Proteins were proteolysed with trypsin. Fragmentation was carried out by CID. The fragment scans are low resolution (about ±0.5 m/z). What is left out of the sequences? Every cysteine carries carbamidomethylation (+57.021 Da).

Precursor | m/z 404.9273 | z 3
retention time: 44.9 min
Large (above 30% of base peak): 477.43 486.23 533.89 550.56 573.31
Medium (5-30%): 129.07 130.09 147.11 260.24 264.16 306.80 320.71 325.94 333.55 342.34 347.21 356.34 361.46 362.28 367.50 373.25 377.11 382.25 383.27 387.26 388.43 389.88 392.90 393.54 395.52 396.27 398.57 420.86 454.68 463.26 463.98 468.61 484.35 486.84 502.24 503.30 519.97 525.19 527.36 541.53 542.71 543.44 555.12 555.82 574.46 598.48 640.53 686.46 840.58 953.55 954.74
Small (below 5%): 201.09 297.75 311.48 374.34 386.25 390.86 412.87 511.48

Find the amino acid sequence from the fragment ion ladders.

A precursor at m/z 404.9273 with charge 3+ means a neutral mass of 1211.760 Da.

y ladder as read from the C-terminus, with water plus a proton (19.018) as the base:
y1 147.11: +128.09 = K/Q
y2 260.24: +113.13 = L/I
y3 373.25: +113.01 = L/I
y4 502.24: +128.99 = E
y5 573.31: +71.07 = A
y6 686.46: +113.15 = L/I
Remainder from the last y ion to MH+: 526.31 = an unread stretch

From a start of one proton (1.007), the b ions read from the N-terminal end:
b? 527.36: +526.35 = an unread stretch
b? 640.53: +113.17 = L/I
b? 840.58: +200.05 = a gap that may be A + E, or L/I + S, or T + V (this step gives no order)
b? 953.55: +112.97 = L/I
Step from the last b ion to MH+ less water: 241.21 = a gap that may be K/Q + L/I (this step gives no order)

Together the steps give [526.35 Da]LAELL(K/Q), with each open stretch written as its mass. Each L may be isoleucine.

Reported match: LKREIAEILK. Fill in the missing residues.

526.35 = LKRE (calculated 526.323)
Whole peptide: calculated 1211.760 Da, measured 1211.760.

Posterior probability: 0.99
Explained peaks:
| m/z | ion |
|---|---|
| 129.07 | y1-H2O |
| 147.11 | y1 |
| 260.24 | y2 |
| 264.16 | b4^2 |
| 320.71 | b5^2 |
| 347.21 | b6-H2O^2 |
| 356.34 | b6^2 or b9^3 |
| 373.25 | y3 |
| 374.34 | y3 13C |
| 420.86 | b7^2 |
| 477.43 | b8^2 |
| 484.35 | y4-H2O |
| 486.23 | y8^2 |
| 502.24 | y4 |
| 503.30 | y4 13C |
| 527.36 | b4 |
| 533.89 | b9^2 |
| 541.53 | y9-H2O^2 |
| 550.56 | y9^2 |
| 573.31 | y5 |
| 574.46 | y5 13C |
| 640.53 | b5 |
| 686.46 | y6 |
| 840.58 | b7 |
| 953.55 | b8 |
| 954.74 | b8 13C |